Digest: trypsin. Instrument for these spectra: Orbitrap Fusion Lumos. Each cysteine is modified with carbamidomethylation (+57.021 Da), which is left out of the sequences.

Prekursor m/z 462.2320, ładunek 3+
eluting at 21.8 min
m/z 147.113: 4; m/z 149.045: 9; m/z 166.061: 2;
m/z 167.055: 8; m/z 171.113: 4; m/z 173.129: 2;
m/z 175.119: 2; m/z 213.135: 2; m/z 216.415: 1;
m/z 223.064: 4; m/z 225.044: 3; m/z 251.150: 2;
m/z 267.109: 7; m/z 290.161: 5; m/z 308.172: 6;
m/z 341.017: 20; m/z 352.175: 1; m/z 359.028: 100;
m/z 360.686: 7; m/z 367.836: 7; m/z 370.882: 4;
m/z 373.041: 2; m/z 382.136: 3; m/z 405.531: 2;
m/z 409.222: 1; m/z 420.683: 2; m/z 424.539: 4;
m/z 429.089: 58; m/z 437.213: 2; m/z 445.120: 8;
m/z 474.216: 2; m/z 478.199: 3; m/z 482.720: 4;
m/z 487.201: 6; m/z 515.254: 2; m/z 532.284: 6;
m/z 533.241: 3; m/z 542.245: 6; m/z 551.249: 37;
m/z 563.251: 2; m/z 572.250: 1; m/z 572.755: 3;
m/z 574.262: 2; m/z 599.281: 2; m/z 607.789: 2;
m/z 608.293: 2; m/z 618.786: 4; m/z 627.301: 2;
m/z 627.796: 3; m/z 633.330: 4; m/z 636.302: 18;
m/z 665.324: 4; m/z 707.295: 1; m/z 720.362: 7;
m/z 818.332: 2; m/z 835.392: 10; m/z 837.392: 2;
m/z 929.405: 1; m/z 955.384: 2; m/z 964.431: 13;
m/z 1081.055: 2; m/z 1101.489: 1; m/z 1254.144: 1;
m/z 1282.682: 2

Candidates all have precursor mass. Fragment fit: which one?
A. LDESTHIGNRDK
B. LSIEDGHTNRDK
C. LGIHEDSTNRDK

The answer is C, LGIHEDSTNRDK.

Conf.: 99%
Marked peaks:
mz,ion
147.11,y1
171.11,b2
308.17,GIH internal
352.18,y6-NH3^2
360.69,y6^2
367.84,y9^3
382.14,HED internal
405.53,y10^3
424.54,y11^3
437.21,GIHE internal
482.72,y8^2
515.25,y4-NH3
532.28,y4
542.25,y9-H2O^2
551.25,y9^2
599.28,y10-NH3^2
607.79,y10^2
608.29,y10^2 M+1
627.30,y11-H2O^2
633.33,y5
636.30,y11^2
665.32,b6
720.36,y6
835.39,y7
964.43,y8
1101.49,y9